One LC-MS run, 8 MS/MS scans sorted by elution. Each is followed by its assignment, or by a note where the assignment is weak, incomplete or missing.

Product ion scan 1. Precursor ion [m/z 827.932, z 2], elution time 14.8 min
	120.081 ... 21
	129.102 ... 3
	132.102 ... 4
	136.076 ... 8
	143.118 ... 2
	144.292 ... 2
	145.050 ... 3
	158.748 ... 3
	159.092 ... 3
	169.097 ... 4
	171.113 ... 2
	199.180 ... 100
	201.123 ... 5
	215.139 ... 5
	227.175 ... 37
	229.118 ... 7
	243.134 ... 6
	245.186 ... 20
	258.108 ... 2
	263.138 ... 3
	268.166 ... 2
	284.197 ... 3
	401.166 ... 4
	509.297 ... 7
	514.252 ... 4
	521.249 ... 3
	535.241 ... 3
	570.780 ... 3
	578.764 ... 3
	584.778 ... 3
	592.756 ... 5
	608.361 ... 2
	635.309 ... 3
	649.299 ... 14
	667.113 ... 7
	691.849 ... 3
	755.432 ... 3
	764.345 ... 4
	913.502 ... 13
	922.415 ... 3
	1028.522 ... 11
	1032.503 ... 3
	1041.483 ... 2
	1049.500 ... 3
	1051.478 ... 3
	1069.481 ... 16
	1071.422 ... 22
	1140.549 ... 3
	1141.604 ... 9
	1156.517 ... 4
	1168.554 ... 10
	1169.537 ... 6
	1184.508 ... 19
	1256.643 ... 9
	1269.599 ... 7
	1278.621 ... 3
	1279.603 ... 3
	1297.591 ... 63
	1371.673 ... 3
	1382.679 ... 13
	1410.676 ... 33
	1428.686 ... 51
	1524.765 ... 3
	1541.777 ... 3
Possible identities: {"IIGDDLDSAFVELIL, carrying a sodium ion in place of a proton (+21.982 Da) at an undetermined site": "good, 90%"}
Assignments:
120.081  immonium F
132.102  y1
143.118  internal IG-CO
171.113  internal IG
199.180  a2
201.123  internal DL-CO
215.139  internal EL-CO
227.175  b2
229.118  internal DL
243.134  internal EL
245.186  y2
284.197  b3
401.166  internal IGDD
514.252  b5
764.345  b7
922.415  b9
1028.522  y9
1041.483  a10
1051.478  b10-H2O
1069.481  b10
1140.549  a11
1141.604  y10
1168.554  b11
1256.643  y11
1269.599  a12
1297.591  b12
1371.673  y12
1382.679  a13
1410.676  b13
1428.686  y13
1541.777  y14

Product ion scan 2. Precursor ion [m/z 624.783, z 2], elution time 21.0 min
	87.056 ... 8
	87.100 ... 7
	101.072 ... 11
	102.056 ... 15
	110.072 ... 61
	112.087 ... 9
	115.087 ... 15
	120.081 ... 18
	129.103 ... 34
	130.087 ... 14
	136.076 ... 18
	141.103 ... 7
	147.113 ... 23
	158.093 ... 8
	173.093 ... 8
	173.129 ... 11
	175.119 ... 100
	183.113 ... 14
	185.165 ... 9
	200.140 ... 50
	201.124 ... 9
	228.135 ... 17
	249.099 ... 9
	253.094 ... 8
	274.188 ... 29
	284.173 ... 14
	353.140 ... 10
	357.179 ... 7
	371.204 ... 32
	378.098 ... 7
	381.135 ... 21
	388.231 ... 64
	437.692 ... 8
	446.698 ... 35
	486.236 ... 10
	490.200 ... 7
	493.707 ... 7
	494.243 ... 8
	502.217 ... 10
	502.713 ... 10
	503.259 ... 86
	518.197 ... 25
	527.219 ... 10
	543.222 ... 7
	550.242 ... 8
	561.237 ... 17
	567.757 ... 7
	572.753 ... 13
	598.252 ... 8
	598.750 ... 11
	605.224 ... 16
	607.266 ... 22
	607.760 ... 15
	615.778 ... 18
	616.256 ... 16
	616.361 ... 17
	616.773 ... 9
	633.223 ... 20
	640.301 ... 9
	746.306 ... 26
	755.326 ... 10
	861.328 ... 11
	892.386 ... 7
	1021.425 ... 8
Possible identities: {"NLEHDLDNVR + an aluminium ion in place of three protons (+23.958 Da) (site open)": "good, 90%"}
Assignments:
87.056  a1
102.056  immonium E
110.072  immonium H
112.087  immonium R-NH3
158.093  y1-NH3
175.119  y1
200.140  a2
228.135  b2
274.188  y2
357.179  b3
371.204  y3-NH3
388.231  y3
437.692  y7-H2O^2
446.698  y7^2
486.236  y4-NH3
502.217  y8-H2O^2
503.259  y4
567.757  y9^2
605.224  a5
615.778  p-H2O^2
633.223  b5
746.306  b6
755.326  y6
861.328  b7
892.386  y7
1021.425  y8

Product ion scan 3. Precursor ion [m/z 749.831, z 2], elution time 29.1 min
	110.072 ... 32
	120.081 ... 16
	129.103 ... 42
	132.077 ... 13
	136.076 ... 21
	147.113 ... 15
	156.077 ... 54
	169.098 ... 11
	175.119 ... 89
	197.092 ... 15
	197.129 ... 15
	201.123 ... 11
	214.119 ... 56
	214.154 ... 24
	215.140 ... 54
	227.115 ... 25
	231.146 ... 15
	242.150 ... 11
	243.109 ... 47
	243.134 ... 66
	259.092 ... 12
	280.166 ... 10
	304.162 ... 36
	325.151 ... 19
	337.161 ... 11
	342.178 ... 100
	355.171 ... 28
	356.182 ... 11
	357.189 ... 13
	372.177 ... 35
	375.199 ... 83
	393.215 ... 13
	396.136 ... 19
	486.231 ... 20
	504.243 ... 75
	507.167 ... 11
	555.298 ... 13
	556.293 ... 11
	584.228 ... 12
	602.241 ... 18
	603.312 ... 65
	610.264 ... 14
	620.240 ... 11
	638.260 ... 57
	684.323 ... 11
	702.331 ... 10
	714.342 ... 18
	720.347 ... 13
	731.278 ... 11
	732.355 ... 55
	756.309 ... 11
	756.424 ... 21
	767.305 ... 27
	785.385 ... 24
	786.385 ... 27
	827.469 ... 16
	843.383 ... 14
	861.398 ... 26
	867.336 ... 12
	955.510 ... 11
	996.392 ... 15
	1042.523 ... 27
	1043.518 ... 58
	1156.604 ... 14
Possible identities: {"IEELEEEVEAER + an aluminium ion in place of three protons (+23.958 Da) (site open)": "good, 90%"}
Assignments:
175.119  y1
215.140  a2
243.134  b2
259.092  internal EE
304.162  y2
357.189  y3-H2O
372.177  b3
375.199  y3
396.136  internal ELE[Cation:Al]
486.231  y4-H2O
504.243  y4
603.312  y5
610.264  a5
638.260  b5
714.342  y6-H2O
732.355  y6
767.305  b6
843.383  y7-H2O
861.398  y7
996.392  y8-H2O

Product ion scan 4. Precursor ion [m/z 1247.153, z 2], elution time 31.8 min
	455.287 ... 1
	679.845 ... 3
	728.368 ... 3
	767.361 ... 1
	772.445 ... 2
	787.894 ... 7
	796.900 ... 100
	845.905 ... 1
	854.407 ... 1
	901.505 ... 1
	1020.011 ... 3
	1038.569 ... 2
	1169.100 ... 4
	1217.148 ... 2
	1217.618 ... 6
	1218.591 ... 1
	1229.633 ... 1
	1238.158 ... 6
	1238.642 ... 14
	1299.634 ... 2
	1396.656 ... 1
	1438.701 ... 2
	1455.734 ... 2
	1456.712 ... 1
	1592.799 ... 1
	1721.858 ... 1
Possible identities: {"LLVEIFADHPGQSGGAEAAGGGK[Trimethyl]GGR": "speculative, 35%"}
Assignments:
455.287  b4
679.845  y16^2
728.368  y17^2
772.445  y9
787.894  b16-H2O^2
796.900  b16^2
845.905  y19-NH3^2
854.407  y19^2
901.505  b8
1020.011  y22^2
1038.569  b9
1238.158  p-H2O^2
1238.642  p-NH3^2
1438.701  y17-NH3
1455.734  y17
1592.799  b16
1721.858  b17

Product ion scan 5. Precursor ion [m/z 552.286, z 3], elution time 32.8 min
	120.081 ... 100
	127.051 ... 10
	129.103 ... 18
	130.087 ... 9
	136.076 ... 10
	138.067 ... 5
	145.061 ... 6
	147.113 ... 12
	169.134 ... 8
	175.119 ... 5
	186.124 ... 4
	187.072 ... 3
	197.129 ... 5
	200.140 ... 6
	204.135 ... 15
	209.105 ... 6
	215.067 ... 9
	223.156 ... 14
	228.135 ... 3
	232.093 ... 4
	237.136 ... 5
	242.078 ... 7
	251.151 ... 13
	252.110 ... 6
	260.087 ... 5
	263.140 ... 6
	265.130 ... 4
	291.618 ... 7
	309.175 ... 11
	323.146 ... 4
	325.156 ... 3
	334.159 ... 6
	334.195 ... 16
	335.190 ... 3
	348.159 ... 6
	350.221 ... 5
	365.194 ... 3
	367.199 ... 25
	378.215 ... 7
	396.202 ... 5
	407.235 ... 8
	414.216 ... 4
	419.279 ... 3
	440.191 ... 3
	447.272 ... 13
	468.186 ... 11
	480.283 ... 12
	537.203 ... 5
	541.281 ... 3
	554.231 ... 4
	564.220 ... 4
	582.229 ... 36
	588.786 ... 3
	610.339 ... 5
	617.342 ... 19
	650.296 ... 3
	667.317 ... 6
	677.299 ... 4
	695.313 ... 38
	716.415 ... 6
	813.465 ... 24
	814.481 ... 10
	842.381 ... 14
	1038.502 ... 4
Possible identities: {"[Carbamidomethyl]-DSAHNLFPVHIYGK": "fair, 70%"}
Assignments:
120.081  immonium F
129.103  y1-H2O
130.087  y1-NH3
136.076  immonium Y
145.061  a1
147.113  y1
169.134  internal PV-CO
186.124  y2-H2O
197.129  internal PV
200.140  internal NL-CO
204.135  y2
209.105  internal AH
223.156  internal HI-CO
228.135  internal NL
232.093  a2
237.136  internal VH
242.078  b2-H2O
251.151  internal HI
252.110  internal HN
260.087  b2
291.618  b5^2
309.175  y5^2
323.146  internal AHN
348.159  b6^2
350.221  internal VHI
365.194  internal HNL
367.199  y3
407.235  y7^2
414.216  internal HIY
440.191  a4
447.272  internal PVHI
468.186  b4
480.283  y4
554.231  a5
564.220  b5-H2O
582.229  b5
610.339  internal PVHIY
617.342  y5
667.317  a6
677.299  b6-H2O
695.313  b6
716.415  y6
813.465  y7
842.381  b7
1038.502  b9

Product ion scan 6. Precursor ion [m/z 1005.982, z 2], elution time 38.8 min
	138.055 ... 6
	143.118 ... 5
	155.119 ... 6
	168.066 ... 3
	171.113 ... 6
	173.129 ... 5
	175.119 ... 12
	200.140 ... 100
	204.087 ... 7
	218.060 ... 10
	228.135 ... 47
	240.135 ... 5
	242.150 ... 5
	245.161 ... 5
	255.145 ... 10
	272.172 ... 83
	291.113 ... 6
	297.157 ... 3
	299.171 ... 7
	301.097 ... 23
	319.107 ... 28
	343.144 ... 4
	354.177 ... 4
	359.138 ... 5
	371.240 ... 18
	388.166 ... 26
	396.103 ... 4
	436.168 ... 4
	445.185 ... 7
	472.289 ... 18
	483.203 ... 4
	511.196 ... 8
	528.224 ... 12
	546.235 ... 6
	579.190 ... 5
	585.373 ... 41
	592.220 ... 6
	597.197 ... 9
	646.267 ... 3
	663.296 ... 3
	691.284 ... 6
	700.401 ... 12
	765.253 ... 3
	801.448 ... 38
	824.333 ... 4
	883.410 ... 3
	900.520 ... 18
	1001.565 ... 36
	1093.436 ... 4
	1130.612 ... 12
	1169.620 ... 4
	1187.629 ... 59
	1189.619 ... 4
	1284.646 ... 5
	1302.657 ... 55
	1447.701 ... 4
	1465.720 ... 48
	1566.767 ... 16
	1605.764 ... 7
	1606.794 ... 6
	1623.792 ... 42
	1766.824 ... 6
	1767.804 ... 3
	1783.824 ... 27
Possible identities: {"[Carbamidomethyl]-GLC[Carbamidomethyl]GTYDGETVTDLTVPR": "fair, 70%"}
Assignments:
175.119  y1
200.140  a2
218.060  internal C[Carbamidomethyl]G
228.135  b2
255.145  y2-NH3
272.172  y2
301.097  internal C[Carbamidomethyl]GT-H2O
319.107  internal C[Carbamidomethyl]GT
371.240  y3
388.166  b3
445.185  b4
472.289  y4
528.224  b5-H2O
546.235  b5
585.373  y5
691.284  b6-H2O
700.401  y6
801.448  y7
824.333  b7
883.410  y16-H2O^2
900.520  y8
1001.565  y9
1093.436  b10-H2O
1130.612  y10
1169.620  y11-H2O
1187.629  y11
1284.646  y12-H2O
1302.657  y12
1447.701  y13-H2O
1465.720  y13
1566.767  y14
1623.792  y15
1783.824  y16

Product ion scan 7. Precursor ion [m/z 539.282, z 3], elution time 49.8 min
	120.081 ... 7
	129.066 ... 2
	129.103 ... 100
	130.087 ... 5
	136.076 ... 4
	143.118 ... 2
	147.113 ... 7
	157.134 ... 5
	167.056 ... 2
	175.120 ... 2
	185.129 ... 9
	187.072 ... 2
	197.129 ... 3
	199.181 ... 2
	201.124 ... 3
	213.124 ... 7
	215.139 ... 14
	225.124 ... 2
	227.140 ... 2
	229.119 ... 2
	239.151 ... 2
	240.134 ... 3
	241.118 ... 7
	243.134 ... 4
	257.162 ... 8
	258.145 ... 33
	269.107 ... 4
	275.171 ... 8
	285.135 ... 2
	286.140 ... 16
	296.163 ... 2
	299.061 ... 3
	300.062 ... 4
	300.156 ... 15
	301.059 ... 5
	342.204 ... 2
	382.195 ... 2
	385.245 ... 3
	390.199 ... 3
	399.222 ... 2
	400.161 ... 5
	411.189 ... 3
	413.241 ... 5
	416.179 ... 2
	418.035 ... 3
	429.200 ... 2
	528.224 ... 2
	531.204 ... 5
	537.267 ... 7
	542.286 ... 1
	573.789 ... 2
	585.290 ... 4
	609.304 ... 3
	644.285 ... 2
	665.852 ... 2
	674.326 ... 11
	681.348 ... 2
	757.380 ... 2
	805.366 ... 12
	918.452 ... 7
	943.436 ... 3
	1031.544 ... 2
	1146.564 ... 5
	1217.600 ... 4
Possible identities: {"[Carbamidomethyl]-VEIADLIMHFDQK": "tentative, 60%", "VE[Carbamidomethyl]IADLIMHFDQK": "speculative, 10%"}
Assignments, assuming the first:
120.081  immonium F
129.103  a1
130.087  y1-NH3
147.113  y1
157.134  internal IA-CO
185.129  internal IA
187.072  internal AD
201.124  internal DL-CO
215.139  internal EI-CO
225.124  internal EI-H2O
229.119  internal DL
243.134  internal EI
257.162  y2-H2O
258.145  a2
269.107  internal MH
275.171  y2
285.135  internal HF
286.140  b2
300.156  internal IAD
342.204  internal DLI
390.199  y3
399.222  b3
400.161  internal HFD
413.241  internal IADL
416.179  internal MHF
429.200  internal EIAD
528.224  internal HFDQ
531.204  internal MHFD
537.267  y4
573.789  y9^2
585.290  b5
609.304  y10^2
665.852  y11^2
674.326  y5
805.366  y6
918.452  y7
1031.544  y8
1146.564  y9
1217.600  y10

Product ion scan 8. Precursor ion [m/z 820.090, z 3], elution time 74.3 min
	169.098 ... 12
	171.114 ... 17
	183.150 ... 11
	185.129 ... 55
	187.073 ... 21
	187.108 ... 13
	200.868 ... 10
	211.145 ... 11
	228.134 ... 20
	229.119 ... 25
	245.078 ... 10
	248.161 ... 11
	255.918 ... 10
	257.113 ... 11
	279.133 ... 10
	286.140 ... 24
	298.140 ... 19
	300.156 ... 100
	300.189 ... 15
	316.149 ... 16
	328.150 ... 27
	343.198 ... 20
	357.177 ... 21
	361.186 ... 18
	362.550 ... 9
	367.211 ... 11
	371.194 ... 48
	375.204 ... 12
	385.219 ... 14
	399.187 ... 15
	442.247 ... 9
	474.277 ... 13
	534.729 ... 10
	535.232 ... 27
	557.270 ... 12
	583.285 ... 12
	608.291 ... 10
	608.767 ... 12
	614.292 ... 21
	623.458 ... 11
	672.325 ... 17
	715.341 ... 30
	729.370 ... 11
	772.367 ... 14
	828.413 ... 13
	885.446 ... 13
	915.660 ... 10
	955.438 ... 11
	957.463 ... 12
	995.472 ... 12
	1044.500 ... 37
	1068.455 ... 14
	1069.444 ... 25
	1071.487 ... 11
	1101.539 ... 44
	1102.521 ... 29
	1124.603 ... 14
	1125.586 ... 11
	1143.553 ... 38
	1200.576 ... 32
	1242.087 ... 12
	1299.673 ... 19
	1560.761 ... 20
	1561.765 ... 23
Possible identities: unidentified

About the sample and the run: Recorded for this sample: material: dried whole insect powder. The proteins underwent trypsin digestion. Mass spectrometer used: Q Exactive HF.